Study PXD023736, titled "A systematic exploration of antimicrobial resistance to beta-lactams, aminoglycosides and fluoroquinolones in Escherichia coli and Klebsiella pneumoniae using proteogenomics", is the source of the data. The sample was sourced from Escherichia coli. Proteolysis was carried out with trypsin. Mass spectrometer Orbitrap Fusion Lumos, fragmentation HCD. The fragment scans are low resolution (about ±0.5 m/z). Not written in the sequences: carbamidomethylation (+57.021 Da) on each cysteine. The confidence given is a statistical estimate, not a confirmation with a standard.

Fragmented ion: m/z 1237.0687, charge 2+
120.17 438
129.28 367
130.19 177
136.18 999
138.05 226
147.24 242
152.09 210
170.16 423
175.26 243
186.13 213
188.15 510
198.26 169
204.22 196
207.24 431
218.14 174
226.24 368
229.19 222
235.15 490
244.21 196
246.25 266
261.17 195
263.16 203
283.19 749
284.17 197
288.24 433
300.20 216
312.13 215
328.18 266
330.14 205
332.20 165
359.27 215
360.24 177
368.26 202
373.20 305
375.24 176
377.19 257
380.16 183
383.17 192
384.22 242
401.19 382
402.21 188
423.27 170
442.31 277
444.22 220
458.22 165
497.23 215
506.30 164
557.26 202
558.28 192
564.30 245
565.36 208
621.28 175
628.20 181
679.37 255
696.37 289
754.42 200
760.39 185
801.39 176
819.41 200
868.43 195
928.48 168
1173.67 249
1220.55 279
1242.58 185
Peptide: SFFDNPQM[+15.9949]ALAKDNEQDM[+15.9949]IVK (high, 90%)
PTMs: oxidation on M8 and oxidation on M18 | Chemical formula: C106H165N27O37S2 | Calculated mass: 2472.1301 Da | Error: -2.9 ppm | Intensity explained: 22% | Protein: LPS-assembly lipoprotein LptE (lptE, P0ADC1) | Location: 125-145 | Observed mass: 2472.123 Da | Order taken from the database: S1-F2, F3-D4, N5-Q16
Fragment ions: 120.17 = immonium F, 129.28 = y1-H2O+, 147.24 = y1+, 207.24 = a2+, 229.19 = y2-NH3+, 235.15 = b2+, 246.25 = y2+, 359.27 = y3+, 497.23 = b4+, 506.30 = y4+, 621.28 = y5+, 819.41 = b7-NH3+ or y14++, 1220.55 = b11-H2O+